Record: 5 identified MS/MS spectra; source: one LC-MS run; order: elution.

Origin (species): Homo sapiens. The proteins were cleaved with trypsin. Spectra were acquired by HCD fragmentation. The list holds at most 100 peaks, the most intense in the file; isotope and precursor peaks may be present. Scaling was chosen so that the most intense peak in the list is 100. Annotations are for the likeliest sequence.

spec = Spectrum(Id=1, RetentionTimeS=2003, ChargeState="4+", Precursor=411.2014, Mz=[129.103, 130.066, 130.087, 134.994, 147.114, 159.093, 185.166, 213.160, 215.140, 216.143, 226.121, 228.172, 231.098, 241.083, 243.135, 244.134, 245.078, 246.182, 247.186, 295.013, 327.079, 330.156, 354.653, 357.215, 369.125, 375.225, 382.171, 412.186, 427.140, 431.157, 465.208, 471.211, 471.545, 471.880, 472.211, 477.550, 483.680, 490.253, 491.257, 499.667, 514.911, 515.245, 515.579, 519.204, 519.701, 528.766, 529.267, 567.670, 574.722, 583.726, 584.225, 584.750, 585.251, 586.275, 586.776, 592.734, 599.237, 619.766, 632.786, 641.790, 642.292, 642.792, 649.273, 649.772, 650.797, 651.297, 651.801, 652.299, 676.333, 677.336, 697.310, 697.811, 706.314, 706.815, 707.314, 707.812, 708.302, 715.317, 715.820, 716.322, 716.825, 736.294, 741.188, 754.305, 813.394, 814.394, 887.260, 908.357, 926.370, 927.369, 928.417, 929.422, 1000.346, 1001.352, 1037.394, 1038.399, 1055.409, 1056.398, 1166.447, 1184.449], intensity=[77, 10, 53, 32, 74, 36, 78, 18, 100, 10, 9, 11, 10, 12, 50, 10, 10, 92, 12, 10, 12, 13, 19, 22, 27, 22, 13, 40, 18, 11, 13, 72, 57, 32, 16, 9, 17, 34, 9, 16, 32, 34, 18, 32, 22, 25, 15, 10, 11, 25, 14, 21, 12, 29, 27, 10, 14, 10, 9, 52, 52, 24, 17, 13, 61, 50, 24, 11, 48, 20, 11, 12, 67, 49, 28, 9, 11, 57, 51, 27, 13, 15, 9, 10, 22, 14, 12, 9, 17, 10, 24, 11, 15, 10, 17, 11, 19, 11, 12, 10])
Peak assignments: 129.103 = y1-H2O+ | 130.087 = y1-NH3+ | 147.114 = y1+ | 159.093 = immonium W | 185.166 = a2+ | 213.160 = b2+ | 215.140 = int(LQ(+0.98)-CO) | 216.143 = int(LQ(+0.98)-CO) isotope | 228.172 = y2-H2O+ | 243.135 = int(LQ(+0.98)) | 245.078 = int(ED) | 246.182 = y2+ | 247.186 = y2+ isotope | 330.156 = y5-NH3++ | 357.215 = y3-H2O+ | 375.225 = y3+ | 431.157 = int(WDE) | 490.253 = y4+ | 491.257 = y4+ isotope | 514.911 = y12+++ | 515.245 = y12+++ isotope | 515.579 = y12+++ 2nd isotope | 528.766 = y8++ | 529.267 = y8++ isotope | 586.275 = b5+ | 641.790 = y10-H2O++ | 642.292 = y10-H2O++ isotope | 642.792 = y10-H2O++ 2nd isotope | 650.797 = y10++ | 651.297 = y10++ isotope | 651.801 = y10++ 2nd isotope | 652.299 = y10++ 3rd isotope | 676.333 = y5+ | 677.336 = y5+ isotope | 706.314 = y11-H2O++ | 706.815 = y11-H2O++ isotope | 707.314 = y11-H2O++ 2nd isotope | 707.812 = y11-H2O++ 3rd isotope | 715.317 = y11++ | 715.820 = y11++ isotope | 716.322 = y11++ 2nd isotope | 716.825 = y11++ 3rd isotope | 813.394 = y6+ | 814.394 = y6+ isotope | 928.417 = y7+ | 929.422 = y7+ isotope
Top candidate: VLQ(+0.98)EDKDHWDEVK, 99%
Precursor mass error: +5.0 ppm
Measured neutral mass: 1640.776 Da
Stretches of unproven order: E4-D5

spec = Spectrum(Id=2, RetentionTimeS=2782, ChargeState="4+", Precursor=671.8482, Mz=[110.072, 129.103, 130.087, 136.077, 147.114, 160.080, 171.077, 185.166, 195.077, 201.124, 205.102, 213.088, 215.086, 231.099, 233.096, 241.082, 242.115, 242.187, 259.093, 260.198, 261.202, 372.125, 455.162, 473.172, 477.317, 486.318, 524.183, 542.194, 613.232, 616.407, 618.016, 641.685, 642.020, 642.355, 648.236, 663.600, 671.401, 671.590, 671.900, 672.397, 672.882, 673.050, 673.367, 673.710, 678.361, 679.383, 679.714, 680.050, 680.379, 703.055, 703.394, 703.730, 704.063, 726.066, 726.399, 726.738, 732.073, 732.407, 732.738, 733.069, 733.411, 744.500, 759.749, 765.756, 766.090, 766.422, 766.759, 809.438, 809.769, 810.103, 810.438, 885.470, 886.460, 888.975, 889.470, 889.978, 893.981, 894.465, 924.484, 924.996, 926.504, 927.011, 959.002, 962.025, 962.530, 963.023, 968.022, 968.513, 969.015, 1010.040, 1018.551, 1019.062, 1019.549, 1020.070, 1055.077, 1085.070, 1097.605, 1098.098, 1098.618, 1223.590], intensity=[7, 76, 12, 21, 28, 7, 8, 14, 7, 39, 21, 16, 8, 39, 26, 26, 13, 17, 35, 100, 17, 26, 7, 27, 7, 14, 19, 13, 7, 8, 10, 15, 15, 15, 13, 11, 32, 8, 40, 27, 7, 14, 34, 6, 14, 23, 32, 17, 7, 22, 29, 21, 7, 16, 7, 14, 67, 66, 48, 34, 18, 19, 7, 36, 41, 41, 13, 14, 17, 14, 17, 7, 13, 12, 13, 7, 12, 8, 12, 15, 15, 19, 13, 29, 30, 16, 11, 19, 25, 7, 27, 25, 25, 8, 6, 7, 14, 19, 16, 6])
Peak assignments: 129.103 = y1-H2O+ | 130.087 = y1-NH3+ | 136.077 = immonium Y | 147.114 = y1+ | 205.102 = int(MT-CO) | 215.086 = int(MT-H2O) | 231.099 = a2+ | 233.096 = int(MT) | 241.082 = b2-H2O+ | 242.187 = y2-H2O+ | 259.093 = b2+ | 260.198 = y2+ | 261.202 = y2+ isotope | 372.125 = b3-H2O+ | 473.172 = b4-H2O+ | 477.317 = y8-H2O++ | 486.318 = y8++ | 616.407 = y5+ | 618.016 = y15+++ | 641.685 = y16+++ | 642.020 = y16+++ isotope | 642.355 = y16+++ 2nd isotope | 679.383 = y17+++ | 679.714 = y17+++ isotope | 680.050 = y17+++ 2nd isotope | 680.379 = y17+++ 3rd isotope | 703.055 = y18+++ | 703.394 = y18+++ isotope | 703.730 = y18+++ 2nd isotope | 704.063 = y18+++ 3rd isotope | 732.073 = y19+++ | 732.407 = y19+++ isotope | 732.738 = y19+++ 2nd isotope | 733.069 = y19+++ 3rd isotope | 744.500 = y6+ | 765.756 = y20+++ | 766.090 = y20+++ isotope | 766.422 = y20+++ 2nd isotope | 766.759 = y20+++ 3rd isotope | 809.438 = y21+++ | 809.769 = y21+++ isotope | 810.103 = y21+++ 2nd isotope | 810.438 = y21+++ 3rd isotope | 926.504 = y15++ | 927.011 = y15++ isotope | 962.025 = y16++ | 962.530 = y16++ isotope | 963.023 = y16++ 2nd isotope | 1010.040 = y17-NH3++ | 1018.551 = y17++ | 1097.605 = y19++ | 1098.098 = y19++ isotope
Top candidate: EEMTSALATMRVDYDQVKIKDLK, 99%
Precursor mass error: +2.8 ppm
Measured neutral mass: 2683.364 Da
Stretches of unproven order: T9-D15, Q16-V17, I19-D21

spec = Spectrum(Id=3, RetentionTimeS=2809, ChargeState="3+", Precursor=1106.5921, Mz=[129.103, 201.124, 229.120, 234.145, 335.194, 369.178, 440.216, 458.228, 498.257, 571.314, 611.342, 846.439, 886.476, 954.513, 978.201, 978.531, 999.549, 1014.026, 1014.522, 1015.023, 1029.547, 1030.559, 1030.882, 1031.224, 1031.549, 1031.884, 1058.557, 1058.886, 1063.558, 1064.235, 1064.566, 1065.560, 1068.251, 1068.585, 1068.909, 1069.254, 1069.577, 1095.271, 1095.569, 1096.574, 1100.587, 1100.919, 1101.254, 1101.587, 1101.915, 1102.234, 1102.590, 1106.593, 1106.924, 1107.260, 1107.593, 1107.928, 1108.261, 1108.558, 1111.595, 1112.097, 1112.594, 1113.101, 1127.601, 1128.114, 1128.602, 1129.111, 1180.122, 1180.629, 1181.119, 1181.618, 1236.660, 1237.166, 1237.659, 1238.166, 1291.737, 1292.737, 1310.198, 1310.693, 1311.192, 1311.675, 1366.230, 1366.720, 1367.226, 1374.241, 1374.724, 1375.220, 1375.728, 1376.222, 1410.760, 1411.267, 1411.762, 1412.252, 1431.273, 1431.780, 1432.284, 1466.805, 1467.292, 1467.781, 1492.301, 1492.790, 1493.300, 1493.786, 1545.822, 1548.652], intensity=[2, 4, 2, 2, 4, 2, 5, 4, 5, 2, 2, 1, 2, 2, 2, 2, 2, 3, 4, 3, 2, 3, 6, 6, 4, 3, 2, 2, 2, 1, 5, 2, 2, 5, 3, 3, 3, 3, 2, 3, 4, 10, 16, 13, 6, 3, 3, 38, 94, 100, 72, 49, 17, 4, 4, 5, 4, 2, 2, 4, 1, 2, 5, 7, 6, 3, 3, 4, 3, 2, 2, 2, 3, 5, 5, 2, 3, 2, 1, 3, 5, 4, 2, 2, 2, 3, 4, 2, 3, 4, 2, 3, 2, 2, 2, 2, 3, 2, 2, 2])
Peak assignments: 129.103 = y1-H2O+ | 201.124 = a2+ | 229.120 = b2+ | 234.145 = y2+ | 335.194 = y3+ | 369.178 = b4-H2O+ | 440.216 = b5-H2O+ | 458.228 = b5+ | 498.257 = y4+ | 571.314 = b6+ | 611.342 = y5+ | 846.439 = b8+ | 999.549 = y17++ | 1014.026 = b18++ | 1014.522 = b18++ isotope | 1015.023 = b18++ 2nd isotope | 1030.559 = y27+++ | 1063.558 = b19++ | 1064.566 = y9+ | 1065.560 = y9+ isotope | 1068.251 = y28+++ | 1068.585 = a10+ | 1096.574 = b10+ | 1100.587 = parent-H2O+++ | 1100.919 = parent-NH3+++ | 1101.254 = parent-NH3+++ isotope | 1101.587 = parent-NH3+++ 2nd isotope | 1101.915 = parent-NH3+++ 3rd isotope | 1106.593 = parent+++ | 1106.924 = parent+++ isotope | 1107.260 = parent+++ 2nd isotope | 1107.593 = parent+++ 3rd isotope | 1111.595 = y19++ | 1112.097 = y19++ isotope | 1112.594 = y19++ 2nd isotope | 1113.101 = y19++ 3rd isotope | 1127.601 = b20++ | 1180.122 = y20++ | 1180.629 = y20++ isotope | 1236.660 = y21++ | 1237.166 = y21++ isotope | 1237.659 = y21++ 2nd isotope | 1238.166 = y21++ 3rd isotope | 1291.737 = y11+ | 1292.737 = y11+ isotope | 1310.198 = y22++ | 1310.693 = y22++ isotope | 1311.192 = y22++ 2nd isotope | 1374.241 = y23++ | 1410.760 = b25++ | 1411.267 = b25++ isotope | 1411.762 = b25++ 2nd isotope | 1412.252 = b25++ 3rd isotope | 1492.301 = b26++ | 1545.822 = y13-NH3+
Top candidate: DIGTAIQFLHSHNIAHRDVKPENLLYTSK, 99%
Precursor mass error: +6.9 ppm
Measured neutral mass: 3316.754 Da
Stretches of unproven order: G3-A5, S11-H12, N13-D18, P21-L24, S28-K29

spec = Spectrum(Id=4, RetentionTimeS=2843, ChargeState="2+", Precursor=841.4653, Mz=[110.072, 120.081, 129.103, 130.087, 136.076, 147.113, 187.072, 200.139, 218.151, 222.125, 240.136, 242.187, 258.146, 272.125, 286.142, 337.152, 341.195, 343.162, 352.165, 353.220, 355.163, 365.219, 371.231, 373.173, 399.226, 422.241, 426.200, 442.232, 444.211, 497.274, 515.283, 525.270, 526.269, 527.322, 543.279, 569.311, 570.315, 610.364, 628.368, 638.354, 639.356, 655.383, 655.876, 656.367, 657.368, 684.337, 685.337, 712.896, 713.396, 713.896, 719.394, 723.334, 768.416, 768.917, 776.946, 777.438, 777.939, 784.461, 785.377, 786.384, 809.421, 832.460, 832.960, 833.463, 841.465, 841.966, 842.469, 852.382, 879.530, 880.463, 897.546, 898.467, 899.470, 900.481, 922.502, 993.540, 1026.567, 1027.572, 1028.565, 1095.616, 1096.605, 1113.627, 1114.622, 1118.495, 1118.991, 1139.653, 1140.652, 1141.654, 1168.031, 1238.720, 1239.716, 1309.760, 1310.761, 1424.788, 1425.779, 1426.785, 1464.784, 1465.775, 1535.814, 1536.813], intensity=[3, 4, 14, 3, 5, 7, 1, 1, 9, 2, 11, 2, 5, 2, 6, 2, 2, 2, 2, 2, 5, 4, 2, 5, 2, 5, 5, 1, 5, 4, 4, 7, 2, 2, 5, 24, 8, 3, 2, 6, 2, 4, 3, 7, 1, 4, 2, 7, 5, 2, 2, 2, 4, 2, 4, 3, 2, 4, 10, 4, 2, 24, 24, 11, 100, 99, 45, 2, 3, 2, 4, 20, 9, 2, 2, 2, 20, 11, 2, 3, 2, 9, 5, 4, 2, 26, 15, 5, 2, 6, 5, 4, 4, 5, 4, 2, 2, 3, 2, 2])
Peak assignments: 120.081 = immonium F | 129.103 = y1-H2O+ | 130.087 = y1-NH3+ | 147.113 = y1+ | 187.072 = int(DA) | 200.139 = y2-H2O+ | 218.151 = y2+ | 240.136 = b2-H2O+ | 242.187 = int(LK) | 258.146 = b2+ | 286.142 = int(DAV) | 352.165 = int(FGF) | 355.163 = b3-H2O+ | 365.219 = y3+ | 373.173 = b3+ | 399.226 = int(DAVL) | 422.241 = y4+ | 426.200 = b4-H2O+ | 444.211 = b4+ | 515.283 = a5+ | 525.270 = b5-H2O+ | 526.269 = b5-H2O+ isotope | 543.279 = b5+ | 569.311 = y5+ | 570.315 = y5+ isotope | 628.368 = a6+ | 638.354 = b6-H2O+ | 639.356 = b6-H2O+ isotope | 655.383 = y12++ | 656.367 = b6+ | 657.368 = b6+ isotope | 684.337 = y6+ | 685.337 = y6+ isotope | 712.896 = y13++ | 713.396 = y13++ isotope | 713.896 = y13++ 2nd isotope | 768.416 = b14++ | 768.917 = b14++ isotope | 776.946 = y14++ | 784.461 = b7+ | 832.460 = parent-H2O++ | 832.960 = parent-H2O++ isotope | 833.463 = parent-H2O++ 2nd isotope | 841.465 = parent++ | 841.966 = parent++ isotope | 842.469 = parent++ 2nd isotope | 879.530 = b8-H2O+ | 880.463 = y8-H2O+ | 897.546 = b8+ | 898.467 = y8+ | 899.470 = y8+ isotope | 900.481 = y8+ 2nd isotope | 1026.567 = y9+ | 1027.572 = y9+ isotope | 1095.616 = b10-H2O+ | 1096.605 = b10-NH3+ | 1113.627 = b10+ | 1114.622 = b10+ isotope | 1139.653 = y10+ | 1140.652 = y10+ isotope | 1141.654 = y10+ 2nd isotope | 1238.720 = y11+ | 1239.716 = y11+ isotope | 1309.760 = y12+ | 1310.761 = y12+ isotope | 1424.788 = y13+ | 1425.779 = y13+ isotope | 1426.785 = y13+ 2nd isotope | 1464.784 = b13+ | 1535.814 = b14+ | 1536.813 = b14+ isotope
Top candidate: EKDAVLKLTDFGFAK, 99%
Precursor mass error: +4.4 ppm
Measured neutral mass: 1680.916 Da
Stretches of unproven order: none

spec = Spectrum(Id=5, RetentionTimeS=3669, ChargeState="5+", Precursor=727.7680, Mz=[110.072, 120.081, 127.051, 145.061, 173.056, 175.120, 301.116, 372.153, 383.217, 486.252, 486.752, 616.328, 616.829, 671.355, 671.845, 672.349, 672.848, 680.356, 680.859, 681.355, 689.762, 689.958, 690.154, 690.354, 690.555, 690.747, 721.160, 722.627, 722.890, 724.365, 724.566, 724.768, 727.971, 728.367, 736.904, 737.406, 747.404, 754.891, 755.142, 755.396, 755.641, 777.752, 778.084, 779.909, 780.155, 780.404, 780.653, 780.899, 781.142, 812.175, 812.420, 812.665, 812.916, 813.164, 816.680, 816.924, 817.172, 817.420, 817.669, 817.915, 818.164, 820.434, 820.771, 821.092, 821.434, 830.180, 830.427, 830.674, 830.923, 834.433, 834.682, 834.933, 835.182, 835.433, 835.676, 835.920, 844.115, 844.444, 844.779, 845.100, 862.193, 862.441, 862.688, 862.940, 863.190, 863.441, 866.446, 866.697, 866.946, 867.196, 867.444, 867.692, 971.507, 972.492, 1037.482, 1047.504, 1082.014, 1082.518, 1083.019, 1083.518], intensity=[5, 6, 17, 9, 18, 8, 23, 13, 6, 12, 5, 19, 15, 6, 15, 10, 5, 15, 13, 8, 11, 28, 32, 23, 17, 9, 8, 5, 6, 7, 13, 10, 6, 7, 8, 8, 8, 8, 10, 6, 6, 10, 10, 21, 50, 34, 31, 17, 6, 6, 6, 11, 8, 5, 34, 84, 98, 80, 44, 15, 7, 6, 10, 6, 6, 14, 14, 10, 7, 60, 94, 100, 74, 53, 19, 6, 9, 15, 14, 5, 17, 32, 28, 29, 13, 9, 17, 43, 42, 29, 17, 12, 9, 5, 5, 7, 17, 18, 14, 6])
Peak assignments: 110.072 = immonium H | 120.081 = immonium F | 145.061 = a2+ | 173.056 = b2+ | 175.120 = y1+ | 301.116 = b3+ | 372.153 = b4+ | 383.217 = y3+ | 486.252 = y8++ | 486.752 = y8++ isotope | 616.328 = y10++ | 616.829 = y10++ isotope | 671.355 = y11-H2O++ | 671.845 = y11-NH3++ | 672.349 = y11-NH3++ isotope | 672.848 = y11-NH3++ 2nd isotope | 680.356 = y11++ | 680.859 = y11++ isotope | 681.355 = y11++ 2nd isotope | 724.365 = parent-NH3^5 | 724.566 = parent-NH3^5 isotope | 724.768 = parent-NH3^5 2nd isotope | 736.904 = y12++ | 737.406 = y12++ isotope | 747.404 = y6+ | 820.434 = y21+++ | 820.771 = y21+++ isotope | 834.433 = y7+ | 844.115 = y22+++ | 844.444 = y22+++ isotope | 844.779 = y22+++ 2nd isotope | 971.507 = y8+ | 1037.482 = b19-H2O++ | 1082.014 = b20++ | 1082.518 = b20++ isotope | 1083.019 = b20++ 2nd isotope | 1083.518 = b20++ 3rd isotope
Top candidate: GDQAFTEREAAEIMRDIGTAIQFLHSHNIAHR, 99%
Precursor mass error: +4.9 ppm
Measured neutral mass: 3633.804 Da
Stretches of unproven order: G1-D2, F5-A10, E12-A20, F23-L24, H27-I29, A30-H31